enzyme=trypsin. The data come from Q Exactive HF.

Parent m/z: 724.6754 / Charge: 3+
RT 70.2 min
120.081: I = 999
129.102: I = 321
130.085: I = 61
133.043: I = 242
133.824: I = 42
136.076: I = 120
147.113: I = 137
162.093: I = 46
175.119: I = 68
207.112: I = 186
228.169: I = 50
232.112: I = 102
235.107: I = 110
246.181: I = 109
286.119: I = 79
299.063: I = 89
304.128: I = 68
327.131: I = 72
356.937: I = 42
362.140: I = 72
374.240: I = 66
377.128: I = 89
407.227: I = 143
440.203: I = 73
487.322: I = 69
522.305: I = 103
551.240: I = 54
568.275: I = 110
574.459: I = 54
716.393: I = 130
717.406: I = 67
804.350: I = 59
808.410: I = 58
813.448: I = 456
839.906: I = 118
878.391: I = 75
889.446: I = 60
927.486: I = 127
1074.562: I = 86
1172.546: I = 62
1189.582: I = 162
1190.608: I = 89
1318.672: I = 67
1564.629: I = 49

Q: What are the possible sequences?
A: FSC(cam)VM(ox)DVKDFNPNDLQVK
Match confidence: almost certain

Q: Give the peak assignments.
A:
m/z 120.081: imm F
m/z 129.102: y(1)-H2O
m/z 130.085: y(1)-NH3
m/z 133.043: imm C(cam)
m/z 147.113: y(1)
m/z 207.112: a(2)
m/z 228.169: y(2)-H2O
m/z 235.107: b(2)
m/z 246.181: y(2)
m/z 327.131: int PND
m/z 362.140: int VM(ox)D
m/z 374.240: y(3)
m/z 377.128: b(3)-H2O
m/z 407.227: y(7)^2
m/z 487.322: y(4)
m/z 568.275: int PNDLQ
m/z 716.393: y(6)
m/z 813.448: y(7)
m/z 839.906: y(14)^2
m/z 889.446: y(15)^2
m/z 927.486: y(8)
m/z 1074.562: y(9)
m/z 1172.546: y(10)-NH3
m/z 1189.582: y(10)

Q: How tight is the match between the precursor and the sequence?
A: Calculated m/z: 724.6749; error: +0.8 ppm.

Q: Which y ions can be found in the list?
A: y1, y2, y3, y4, y6, y7, y8, y9, y10, y14 and y15.